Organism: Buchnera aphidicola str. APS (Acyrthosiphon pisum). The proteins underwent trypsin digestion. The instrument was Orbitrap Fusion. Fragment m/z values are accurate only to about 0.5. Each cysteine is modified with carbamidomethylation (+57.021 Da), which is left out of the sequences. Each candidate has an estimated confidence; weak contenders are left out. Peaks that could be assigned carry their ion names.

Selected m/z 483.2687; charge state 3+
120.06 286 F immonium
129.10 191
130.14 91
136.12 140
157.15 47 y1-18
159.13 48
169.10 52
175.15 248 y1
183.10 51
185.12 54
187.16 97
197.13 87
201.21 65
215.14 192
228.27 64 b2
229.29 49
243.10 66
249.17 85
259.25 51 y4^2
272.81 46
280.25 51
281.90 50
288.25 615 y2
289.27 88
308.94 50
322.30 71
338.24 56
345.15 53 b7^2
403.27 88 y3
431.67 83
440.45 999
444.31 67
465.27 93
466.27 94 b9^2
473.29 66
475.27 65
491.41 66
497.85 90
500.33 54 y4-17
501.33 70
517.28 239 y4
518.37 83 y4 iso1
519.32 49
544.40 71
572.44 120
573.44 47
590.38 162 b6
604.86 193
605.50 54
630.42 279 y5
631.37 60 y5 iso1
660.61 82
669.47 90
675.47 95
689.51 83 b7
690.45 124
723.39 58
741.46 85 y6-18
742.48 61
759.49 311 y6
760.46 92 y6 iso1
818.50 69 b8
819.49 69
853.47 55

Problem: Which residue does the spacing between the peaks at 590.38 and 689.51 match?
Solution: The gap comes to 99.13. The residue that fits is valine (V), residue mass 99.07.

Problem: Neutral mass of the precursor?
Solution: Multiplying (m/z − 1.00728) by 3 gives a neutral mass of 1446.784 Da.

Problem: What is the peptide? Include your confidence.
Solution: VKGGFTVELNDIR (99%)

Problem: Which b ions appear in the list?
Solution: b2, b6, b7, b8 and b9.

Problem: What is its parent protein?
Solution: Small ribosomal subunit protein bS1 (rpsA, P57395), residues 116 to 128.